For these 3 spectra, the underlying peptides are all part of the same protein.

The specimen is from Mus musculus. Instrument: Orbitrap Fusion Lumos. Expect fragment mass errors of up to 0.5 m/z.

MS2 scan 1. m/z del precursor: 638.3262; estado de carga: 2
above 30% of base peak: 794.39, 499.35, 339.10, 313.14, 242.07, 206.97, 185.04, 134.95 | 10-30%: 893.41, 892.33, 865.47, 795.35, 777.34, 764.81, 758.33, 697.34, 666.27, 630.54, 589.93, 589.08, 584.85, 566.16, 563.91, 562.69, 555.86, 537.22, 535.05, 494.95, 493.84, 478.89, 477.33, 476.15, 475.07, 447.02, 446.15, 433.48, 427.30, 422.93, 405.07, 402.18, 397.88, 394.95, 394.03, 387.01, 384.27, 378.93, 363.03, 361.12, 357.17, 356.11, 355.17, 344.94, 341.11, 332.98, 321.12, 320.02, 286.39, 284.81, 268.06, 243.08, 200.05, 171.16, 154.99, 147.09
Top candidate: AGLAAPES[Phospho]PVRK (99%)
Assignments:
| m/z | ion |
|---|---|
| 147.09 | y(1) |
| 242.07 | b(3) |
| 313.14 | b(4) |
| 356.11 | a(5) |
| 384.27 | b(5) or y(3)-H2O |
| 402.18 | y(3) |
| 499.35 | y(4) |
| 666.27 | y(5) |
| 697.34 | y(6)-H3PO4 |
| 777.34 | b(8) or y(6)-H2O |
| 794.39 | y(7)-H3PO4 |
| 795.35 | y(6) |
| 865.47 | y(8)-H3PO4 |
| 892.33 | y(7) |

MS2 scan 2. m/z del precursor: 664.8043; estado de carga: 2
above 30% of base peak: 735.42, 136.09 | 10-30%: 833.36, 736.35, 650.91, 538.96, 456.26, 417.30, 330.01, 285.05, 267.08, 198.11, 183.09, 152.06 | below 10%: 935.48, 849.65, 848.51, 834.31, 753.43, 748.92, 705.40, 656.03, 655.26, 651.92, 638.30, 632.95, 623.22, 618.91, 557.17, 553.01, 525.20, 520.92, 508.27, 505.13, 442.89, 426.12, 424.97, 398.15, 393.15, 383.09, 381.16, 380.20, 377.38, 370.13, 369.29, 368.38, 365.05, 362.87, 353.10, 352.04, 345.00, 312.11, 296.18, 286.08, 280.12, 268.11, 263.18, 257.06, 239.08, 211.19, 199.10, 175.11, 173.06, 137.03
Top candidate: S[Phospho]AGSIPLS[Phospho]PLAR (95%)
Assignments:
| m/z | ion |
|---|---|
| 175.11 | y(1) |
| 198.11 | b(3)-H3PO4 |
| 239.08 | b(2) |
| 285.05 | b(4)-H3PO4 |
| 296.18 | b(3) |
| 365.05 | b(4)-H2O |
| 383.09 | b(4) |
| 398.15 | b(5)-H3PO4 |
| 417.30 | y(7)^2 |
| 456.26 | y(4) |
| 525.20 | y(5)-H3PO4 |
| 623.22 | y(5) |
| 638.30 | y(6)-H3PO4 |
| 735.42 | y(7)-H3PO4 |
| 833.36 | y(7) |
| 834.31 | y(7) isotope |
| 848.51 | y(8)-H3PO4 |
| 849.65 | y(8)-H3PO4 isotope |
| 935.48 | y(9)-H3PO4 |

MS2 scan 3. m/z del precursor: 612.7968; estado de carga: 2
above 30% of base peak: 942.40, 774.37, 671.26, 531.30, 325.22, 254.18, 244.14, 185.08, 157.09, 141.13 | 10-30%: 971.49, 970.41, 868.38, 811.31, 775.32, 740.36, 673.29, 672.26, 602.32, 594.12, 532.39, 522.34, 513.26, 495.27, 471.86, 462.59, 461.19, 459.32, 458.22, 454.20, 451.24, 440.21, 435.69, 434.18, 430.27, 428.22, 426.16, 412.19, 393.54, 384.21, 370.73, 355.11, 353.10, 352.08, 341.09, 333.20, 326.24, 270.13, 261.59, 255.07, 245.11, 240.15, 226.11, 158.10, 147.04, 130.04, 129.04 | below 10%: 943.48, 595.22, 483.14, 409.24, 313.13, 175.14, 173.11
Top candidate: ALS[Phospho]VTAATGEPK (98%)
Assignments:
| m/z | ion |
|---|---|
| 129.04 | y(1)-H2O |
| 147.04 | y(1) |
| 157.09 | a(2) |
| 185.08 | b(2) |
| 226.11 | y(2)-H2O |
| 244.14 | y(2) |
| 254.18 | b(3)-H3PO4 |
| 352.08 | b(3) |
| 353.10 | b(4)-H3PO4 |
| 412.19 | y(4)-H2O |
| 430.27 | y(4) |
| 451.24 | b(4) |
| 454.20 | b(5)-H3PO4 |
| 513.26 | y(5)-H2O |
| 531.30 | y(5) |
| 532.39 | y(5) isotope |
| 602.32 | y(6) |
| 673.29 | y(7) |
| 774.37 | y(8) |
| 775.32 | y(8) isotope |
| 942.40 | y(10)-H3PO4 |
| 943.48 | y(10)-H3PO4 isotope |

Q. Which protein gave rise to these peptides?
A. Microtubule-associated serine/threonine-protein kinase 4 (Mast4, Q811L6).